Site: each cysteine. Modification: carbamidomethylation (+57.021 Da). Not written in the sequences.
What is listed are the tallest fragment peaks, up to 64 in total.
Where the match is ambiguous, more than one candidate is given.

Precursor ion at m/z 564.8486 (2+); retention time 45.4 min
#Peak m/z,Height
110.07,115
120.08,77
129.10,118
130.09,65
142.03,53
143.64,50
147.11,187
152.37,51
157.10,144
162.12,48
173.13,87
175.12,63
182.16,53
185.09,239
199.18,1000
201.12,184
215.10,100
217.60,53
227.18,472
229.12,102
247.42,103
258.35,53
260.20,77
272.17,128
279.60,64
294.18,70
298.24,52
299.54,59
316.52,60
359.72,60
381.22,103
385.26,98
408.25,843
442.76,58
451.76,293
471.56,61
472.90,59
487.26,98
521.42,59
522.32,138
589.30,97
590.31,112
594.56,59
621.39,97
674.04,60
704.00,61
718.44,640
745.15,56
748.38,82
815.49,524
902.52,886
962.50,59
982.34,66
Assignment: LISPPVHLPR [confident]
Molecular formula: C53H89N15O12
Calculated mass: 1127.6815 Da
Mass error: +1.0 ppm
Share of listed intensity explained: 73%
Protein match: Neuropilin-2 (NRP2, O60462)
Location: 702-711
Taxon: Homo sapiens
Fragment ions: Imm-H 110.07, int SP-CO 157.10, int IS-CO 173.13, y1 175.12, int SP 185.09, a2 199.18, int IS 201.12, b2 227.18, y2 272.17, int PPV 294.18, y6++ 359.72, int SPPV 381.22, y3 385.26, y7++ 408.25, y8-H2O++ 442.76, y8++ 451.76, y4 522.32, y5 621.39, y6 718.44, y7 815.49, y8 902.52

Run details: This one is from Homo sapiens. Cleaved with trypsin. MS/MS fragmentation: HCD.